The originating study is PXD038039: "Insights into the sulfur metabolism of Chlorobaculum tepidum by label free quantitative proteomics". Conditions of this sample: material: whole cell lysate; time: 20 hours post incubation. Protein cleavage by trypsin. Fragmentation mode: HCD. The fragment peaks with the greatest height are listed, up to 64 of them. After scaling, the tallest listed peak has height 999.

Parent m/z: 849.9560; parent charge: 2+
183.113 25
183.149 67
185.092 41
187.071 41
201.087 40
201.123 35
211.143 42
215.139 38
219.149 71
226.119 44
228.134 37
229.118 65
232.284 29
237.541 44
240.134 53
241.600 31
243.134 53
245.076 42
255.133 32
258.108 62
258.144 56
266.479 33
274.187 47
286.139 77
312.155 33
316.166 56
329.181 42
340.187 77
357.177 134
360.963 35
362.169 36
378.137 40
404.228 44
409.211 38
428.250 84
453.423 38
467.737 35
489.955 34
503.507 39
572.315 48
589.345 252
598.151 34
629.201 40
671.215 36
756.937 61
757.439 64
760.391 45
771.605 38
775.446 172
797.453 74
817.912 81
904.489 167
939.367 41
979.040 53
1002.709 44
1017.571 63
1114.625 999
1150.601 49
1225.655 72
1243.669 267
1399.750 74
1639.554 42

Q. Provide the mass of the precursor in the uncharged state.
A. In daltons, 1697.897, from (m/z − 1.00728) × 2.

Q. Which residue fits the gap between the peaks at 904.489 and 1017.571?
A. The step is 113.082; leucine or isoleucine (L/I) has residue mass 113.084 and matches it.

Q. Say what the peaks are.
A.
274.187,y2 +VR
589.345,y5 +PAF
775.446,y7 +SV
904.489,y8 +E
1017.571,y9 +I
1114.625,y10 +P
1243.669,y11 +E
1399.750,y13 +GV
357.177,b4
404.228,y3-NH3
572.315,y5-NH3
757.439,y7-H2O
1225.655,y11-H2O
329.181,a4
183.149,int. PI-CO
187.071,int. EG
201.087,int. AE
201.123,int. VE-CO
211.143,int. PI
215.139,int. IE-CO
229.118,int. VE
243.134,int. IE
258.108,int. AEG
286.139,int. EGV
316.166,int. PAF
340.187,int. EPI

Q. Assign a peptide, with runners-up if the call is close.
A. VAEGVEPIESVPAFVR (prob. 0.99)

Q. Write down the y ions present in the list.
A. y2, y5, y7, y8, y9, y10, y11 and y13.